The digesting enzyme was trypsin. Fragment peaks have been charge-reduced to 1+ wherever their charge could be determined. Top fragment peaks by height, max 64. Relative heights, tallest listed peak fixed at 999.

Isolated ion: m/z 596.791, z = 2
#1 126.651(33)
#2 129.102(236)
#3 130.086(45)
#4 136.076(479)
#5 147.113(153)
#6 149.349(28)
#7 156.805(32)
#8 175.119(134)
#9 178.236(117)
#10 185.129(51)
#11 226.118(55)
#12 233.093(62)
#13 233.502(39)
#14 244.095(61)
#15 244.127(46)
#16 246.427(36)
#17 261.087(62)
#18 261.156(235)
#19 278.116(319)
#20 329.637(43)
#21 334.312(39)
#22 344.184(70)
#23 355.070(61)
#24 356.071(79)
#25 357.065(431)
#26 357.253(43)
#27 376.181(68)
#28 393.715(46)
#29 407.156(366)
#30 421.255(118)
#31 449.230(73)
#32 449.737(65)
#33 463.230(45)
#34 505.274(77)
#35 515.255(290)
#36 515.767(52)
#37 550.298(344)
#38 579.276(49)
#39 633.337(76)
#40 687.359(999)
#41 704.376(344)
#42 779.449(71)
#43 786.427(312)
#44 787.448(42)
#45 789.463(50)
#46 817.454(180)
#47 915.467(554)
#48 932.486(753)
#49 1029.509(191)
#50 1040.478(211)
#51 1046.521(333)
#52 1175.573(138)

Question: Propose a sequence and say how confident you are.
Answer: YNEVHEFVR
Estimated confidence: 0.99

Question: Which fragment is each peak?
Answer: 175.119 = y1, 421.255 = y3, 550.298 = y4, 687.359 = y5, 344.184 = y5^2+, 786.427 = y6, 393.715 = y6^2+, 915.467 = y7, 1029.509 = y8, 515.255 = y8^2+, 278.116 = b2, 407.156 = b3, 449.230 = y7-H2O^2+, 261.087 = b2-NH3, 244.095 = internal-NE, 136.076 = imm. Y

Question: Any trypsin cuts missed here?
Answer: Zero missed sites.

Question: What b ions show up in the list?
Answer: b2 and b3.

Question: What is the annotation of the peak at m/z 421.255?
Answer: m/z 421.255: y3, the last 3 residues (FVR), charge 1+.